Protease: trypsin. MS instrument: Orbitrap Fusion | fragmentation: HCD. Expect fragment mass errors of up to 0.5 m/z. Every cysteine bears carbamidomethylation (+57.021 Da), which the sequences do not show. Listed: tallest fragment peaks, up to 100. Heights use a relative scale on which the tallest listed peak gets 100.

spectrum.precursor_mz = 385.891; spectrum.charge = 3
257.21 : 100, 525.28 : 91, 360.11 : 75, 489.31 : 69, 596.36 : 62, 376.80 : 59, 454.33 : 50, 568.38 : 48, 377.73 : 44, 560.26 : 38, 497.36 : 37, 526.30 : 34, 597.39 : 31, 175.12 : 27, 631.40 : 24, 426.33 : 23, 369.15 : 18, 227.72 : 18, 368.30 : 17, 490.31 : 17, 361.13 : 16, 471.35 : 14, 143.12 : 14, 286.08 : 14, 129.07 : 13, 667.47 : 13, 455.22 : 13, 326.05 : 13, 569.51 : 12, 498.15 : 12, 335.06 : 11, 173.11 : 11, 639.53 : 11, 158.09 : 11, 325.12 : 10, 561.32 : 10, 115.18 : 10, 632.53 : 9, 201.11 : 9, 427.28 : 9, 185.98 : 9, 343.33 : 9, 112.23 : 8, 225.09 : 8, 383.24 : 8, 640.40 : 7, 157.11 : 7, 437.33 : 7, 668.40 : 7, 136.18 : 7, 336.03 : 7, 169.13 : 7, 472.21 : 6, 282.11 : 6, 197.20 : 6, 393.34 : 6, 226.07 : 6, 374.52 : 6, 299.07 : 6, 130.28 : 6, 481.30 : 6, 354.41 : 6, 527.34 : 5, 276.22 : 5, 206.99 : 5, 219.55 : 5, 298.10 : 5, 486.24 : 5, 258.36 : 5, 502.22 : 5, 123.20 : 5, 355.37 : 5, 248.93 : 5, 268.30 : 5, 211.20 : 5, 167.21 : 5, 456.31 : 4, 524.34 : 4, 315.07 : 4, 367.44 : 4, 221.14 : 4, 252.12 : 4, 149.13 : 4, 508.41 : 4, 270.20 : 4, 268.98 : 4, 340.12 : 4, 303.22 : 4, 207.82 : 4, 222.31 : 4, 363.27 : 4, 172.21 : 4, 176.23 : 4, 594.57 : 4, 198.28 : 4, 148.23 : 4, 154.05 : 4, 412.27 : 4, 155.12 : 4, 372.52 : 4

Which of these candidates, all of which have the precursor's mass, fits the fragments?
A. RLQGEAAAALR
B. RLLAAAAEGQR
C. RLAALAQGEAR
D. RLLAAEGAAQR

Best fit: B
How many b and y ions match? 5 for A, 15 for B, 11 for C and 12 for D.

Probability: 0.99
Assignments:
ion	m/z
a(1)	129.07
y(1)-NH3	158.09
y(1)	175.12
b(4)^2	227.72
b(2)	270.20
y(2)	303.22
y(3)	360.11
y(3) iso1	361.13
b(3)	383.24
a(4)	426.33
b(4)	454.33
b(4) iso1	455.22
y(4)	489.31
y(4) iso1	490.31
b(5)	525.28
b(5) iso1	526.30
y(5)	560.26
y(5) iso1	561.32
b(6)	596.36
b(6) iso1	597.39
y(6)	631.40
y(6) iso1	632.53
b(7)	667.47
b(7) iso1	668.40